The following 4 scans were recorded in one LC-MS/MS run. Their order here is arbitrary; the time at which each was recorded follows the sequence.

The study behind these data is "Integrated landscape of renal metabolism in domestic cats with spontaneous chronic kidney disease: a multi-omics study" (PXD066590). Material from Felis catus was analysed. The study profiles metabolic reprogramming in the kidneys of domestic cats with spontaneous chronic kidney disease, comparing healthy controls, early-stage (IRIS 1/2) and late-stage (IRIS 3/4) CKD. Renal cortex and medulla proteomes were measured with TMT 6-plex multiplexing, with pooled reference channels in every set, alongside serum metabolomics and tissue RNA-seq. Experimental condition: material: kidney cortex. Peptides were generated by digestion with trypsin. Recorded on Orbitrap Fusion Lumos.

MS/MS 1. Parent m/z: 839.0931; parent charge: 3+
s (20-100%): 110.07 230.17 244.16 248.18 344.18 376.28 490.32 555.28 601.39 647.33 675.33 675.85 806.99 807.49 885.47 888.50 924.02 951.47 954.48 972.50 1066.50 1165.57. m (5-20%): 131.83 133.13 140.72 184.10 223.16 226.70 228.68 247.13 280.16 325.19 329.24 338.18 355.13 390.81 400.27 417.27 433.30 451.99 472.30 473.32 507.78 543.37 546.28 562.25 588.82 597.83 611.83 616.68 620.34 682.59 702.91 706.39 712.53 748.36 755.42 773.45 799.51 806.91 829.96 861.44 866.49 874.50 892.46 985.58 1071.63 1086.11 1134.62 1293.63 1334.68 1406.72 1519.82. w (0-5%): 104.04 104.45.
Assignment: (tmt)-DC(cam)GIPLSHLQVDGGMTN(deam)NK(tmt) (prob. 0.95)
Peak labels: [(376.28, "y1"), (490.32, "y2"), (706.39, "y4"), (951.47, "y7"), (1066.50, "y8"), (1165.57, "y9"), (1293.63, "y10"), (1406.72, "y11"), (562.25, "b3"), (675.33, "b4"), (885.47, "b6"), (972.50, "b7"), (555.28, "b8++"), (611.83, "b9++"), (675.85, "b10++"), (954.48, "b7-H2O"), (546.28, "b8-H2O++"), (647.33, "a4"), (338.18, "int. LSH"), (110.07, "imm. H"), (230.17, "tag ion")]
Eluted at 105.6 min

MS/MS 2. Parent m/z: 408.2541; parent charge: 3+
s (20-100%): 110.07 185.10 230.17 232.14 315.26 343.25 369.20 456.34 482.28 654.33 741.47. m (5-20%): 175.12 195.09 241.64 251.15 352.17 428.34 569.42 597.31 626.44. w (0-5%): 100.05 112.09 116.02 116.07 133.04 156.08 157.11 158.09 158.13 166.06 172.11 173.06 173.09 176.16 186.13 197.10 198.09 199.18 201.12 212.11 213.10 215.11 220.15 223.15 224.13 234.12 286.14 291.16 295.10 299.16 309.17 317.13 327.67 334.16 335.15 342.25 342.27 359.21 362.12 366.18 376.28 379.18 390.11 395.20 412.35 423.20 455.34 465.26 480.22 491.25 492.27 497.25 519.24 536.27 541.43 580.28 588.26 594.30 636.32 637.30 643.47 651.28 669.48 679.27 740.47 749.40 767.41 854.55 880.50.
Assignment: (tmt)-LLIGDIHGR (prob. 0.99)
Peak labels: [(175.12, "y1"), (232.14, "y2"), (369.20, "y3"), (185.10, "y3++"), (482.28, "y4"), (241.64, "y4++"), (597.31, "y5"), (299.16, "y5++"), (654.33, "y6"), (327.67, "y6++"), (767.41, "y7"), (880.50, "y8"), (343.25, "b1"), (456.34, "b2"), (569.42, "b3"), (626.44, "b4"), (741.47, "b5"), (854.55, "b6"), (157.11, "y1-H2O"), (158.09, "y1-NH3"), (215.11, "y2-NH3"), (352.17, "y3-NH3"), (465.26, "y4-NH3"), (580.28, "y5-NH3"), (636.32, "y6-H2O"), (637.30, "y6-NH3"), (749.40, "y7-H2O"), (315.26, "a1"), (428.34, "a2"), (541.43, "a3"), (173.06, "int. GD"), (195.09, "int. HG"), (223.15, "int. IH-CO"), (251.15, "int. IH"), (286.14, "int. IGD"), (366.18, "int. DIH"), (423.20, "int. GDIH"), (110.07, "imm. H"), (112.09, "imm. R-NH3"), (230.17, "tag ion")]
Eluted at 58.5 min

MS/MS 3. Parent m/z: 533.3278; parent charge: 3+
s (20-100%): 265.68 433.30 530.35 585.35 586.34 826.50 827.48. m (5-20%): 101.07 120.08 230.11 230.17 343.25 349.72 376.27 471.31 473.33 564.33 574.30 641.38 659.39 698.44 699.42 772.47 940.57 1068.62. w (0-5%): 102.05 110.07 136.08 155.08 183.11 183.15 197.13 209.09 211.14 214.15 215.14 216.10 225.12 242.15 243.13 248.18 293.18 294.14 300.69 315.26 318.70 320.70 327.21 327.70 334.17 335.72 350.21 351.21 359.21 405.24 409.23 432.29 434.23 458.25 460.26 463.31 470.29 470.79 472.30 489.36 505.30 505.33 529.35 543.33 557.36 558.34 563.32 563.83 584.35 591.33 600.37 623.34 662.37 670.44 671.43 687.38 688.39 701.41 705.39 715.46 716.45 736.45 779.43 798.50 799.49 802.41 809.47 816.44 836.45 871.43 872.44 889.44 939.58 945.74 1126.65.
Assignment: (tmt)-LQNLQLQ(deam)PGK(tmt) (prob. 0.99)
Peak labels: [(376.27, "y1"), (433.30, "y2"), (530.35, "y3"), (265.68, "y3++"), (659.39, "y4"), (772.47, "y5"), (564.33, "y8++"), (343.25, "b1"), (471.31, "b2"), (585.35, "b3"), (698.44, "b4"), (826.50, "b5"), (939.58, "b6"), (1068.62, "b7"), (641.38, "y4-H2O"), (809.47, "b5-NH3"), (315.26, "a1"), (557.36, "a3"), (670.44, "a4"), (798.50, "a5"), (799.49, "precursor++"), (155.08, "int. PG"), (214.15, "int. LQ-CO"), (215.14, "int. LQ(deam)-CO"), (242.15, "int. LQ"), (243.13, "int. LQ(deam)"), (101.07, "imm. Q"), (230.17, "tag ion")]
Eluted at 101.2 min

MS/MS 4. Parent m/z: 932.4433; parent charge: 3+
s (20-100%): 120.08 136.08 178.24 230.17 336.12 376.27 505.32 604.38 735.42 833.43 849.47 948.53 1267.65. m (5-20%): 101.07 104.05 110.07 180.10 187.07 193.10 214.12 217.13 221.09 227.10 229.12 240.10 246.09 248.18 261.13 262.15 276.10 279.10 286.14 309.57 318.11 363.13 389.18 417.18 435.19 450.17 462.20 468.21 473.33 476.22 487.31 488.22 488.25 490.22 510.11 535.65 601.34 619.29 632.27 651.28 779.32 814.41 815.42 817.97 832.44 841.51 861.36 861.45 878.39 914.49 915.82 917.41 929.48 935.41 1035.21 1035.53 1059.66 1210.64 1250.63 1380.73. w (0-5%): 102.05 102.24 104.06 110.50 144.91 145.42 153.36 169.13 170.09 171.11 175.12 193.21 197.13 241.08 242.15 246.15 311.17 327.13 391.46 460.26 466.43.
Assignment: IM(ox)QSSSEVGYDAMLGDFVNMVEK(tmt) (prob. 0.99)
Peak labels: [(376.27, "y1"), (505.32, "y2"), (604.38, "y3"), (735.42, "y4"), (849.47, "y5"), (948.53, "y6"), (1267.65, "y9"), (1380.73, "y10"), (261.13, "b2"), (389.18, "b3"), (476.22, "b4"), (779.32, "b7"), (878.39, "b8"), (935.41, "b9"), (487.31, "y2-H2O"), (832.44, "y5-NH3"), (1250.63, "y9-NH3"), (197.13, "b2-CH4SO"), (632.27, "b6-H2O"), (861.36, "b8-NH3"), (171.11, "int. LG"), (187.07, "int. DA"), (193.10, "int. GY-CO"), (214.12, "int. VN"), (221.09, "int. GY"), (229.12, "int. EV"), (246.09, "int. NM"), (276.10, "int. M(ox)Q"), (279.10, "int. YD"), (286.14, "int. EVG"), (318.11, "int. DAM"), (336.12, "int. GYD"), (363.13, "int. M(ox)QS"), (417.18, "int. MLGD"), (435.19, "int. VGYD"), (450.17, "int. M(ox)QSS"), (101.07, "imm. Q"), (102.05, "imm. E"), (104.05, "imm. M"), (120.08, "imm. F"), (136.08, "imm. Y"), (230.17, "tag ion")]
Eluted at 155.6 min